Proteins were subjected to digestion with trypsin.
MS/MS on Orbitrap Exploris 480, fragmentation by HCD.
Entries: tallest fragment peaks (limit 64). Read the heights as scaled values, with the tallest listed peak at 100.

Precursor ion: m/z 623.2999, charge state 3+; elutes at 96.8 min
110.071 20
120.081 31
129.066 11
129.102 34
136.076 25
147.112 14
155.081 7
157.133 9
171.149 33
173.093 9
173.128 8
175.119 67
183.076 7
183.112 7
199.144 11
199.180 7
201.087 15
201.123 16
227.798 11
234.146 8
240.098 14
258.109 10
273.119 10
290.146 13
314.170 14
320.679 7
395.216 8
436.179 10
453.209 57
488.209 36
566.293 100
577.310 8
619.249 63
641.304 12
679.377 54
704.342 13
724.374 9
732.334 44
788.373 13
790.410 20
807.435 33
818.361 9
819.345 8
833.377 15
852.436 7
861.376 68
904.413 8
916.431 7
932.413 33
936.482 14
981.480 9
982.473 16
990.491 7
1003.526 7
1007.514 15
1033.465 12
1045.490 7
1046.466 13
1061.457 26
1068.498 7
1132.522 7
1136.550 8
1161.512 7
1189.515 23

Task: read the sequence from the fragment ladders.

The precursor m/z of 623.2999 at charge 3+ translates to a neutral mass of 1866.878 Da.

y ladder (C-terminus first), start = water + proton (19.018):
y1 175.119: +156.101 = R
y2 290.146: +115.027 = D
y3 453.209: +163.063 = Y
y4 566.293: +113.084 = L/I
y5 679.377: +113.084 = L/I
y6 807.435: +128.058 = Q
y7 936.482: +129.047 = E
y8 1007.514: +71.032 = A
y9 1136.550: +129.036 = E
Intact peptide (MH+) less the final y ion: 731.34 = residues not identified by this step

b series, N-terminal end first, starting from the mass of a proton (1.007):
b? 488.209: +487.202 = residues not identified by this step
b? 619.249: +131.040 = M
b? 732.334: +113.085 = L/I
b? 861.376: +129.042 = E
b? 932.413: +71.037 = A
b? 1061.457: +129.044 = E
b? 1189.515: +128.058 = Q

Partial sequence: [487.202 Da]MLEAEQLLYDR. Mass does not tell L from I, so L stands for either.

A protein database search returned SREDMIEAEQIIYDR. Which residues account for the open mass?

SRED accounts for the 487.202 gap (calc. 487.203).
Whole peptide: calculated 1866.878 Da, measured 1866.878.

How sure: 99%
Peak annotations: 136.076 = Imm-Y, 173.093 = int EA-CO, 175.119 = y1, 183.076 = int EA-H2O, 201.087 = int EA, 240.098 = int EQ-H2O, 258.109 = int EQ, 273.119 = y2-NH3, 290.146 = y2, 314.170 = int IEA, 395.216 = y6-H2O(2+), 436.179 = y3-NH3, 453.209 = y3, 488.209 = b4, 566.293 = y4, 619.249 = b5, 679.377 = y5, 704.342 = a6, 732.334 = b6, 790.410 = y6-NH3, 807.435 = y6, 833.377 = a7, 861.376 = b7, 904.413 = a8, 932.413 = b8, 936.482 = y7, 990.491 = y8-NH3, 1007.514 = y8, 1033.465 = a9, 1061.457 = b9, 1136.550 = y9, 1161.512 = a10, 1189.515 = b10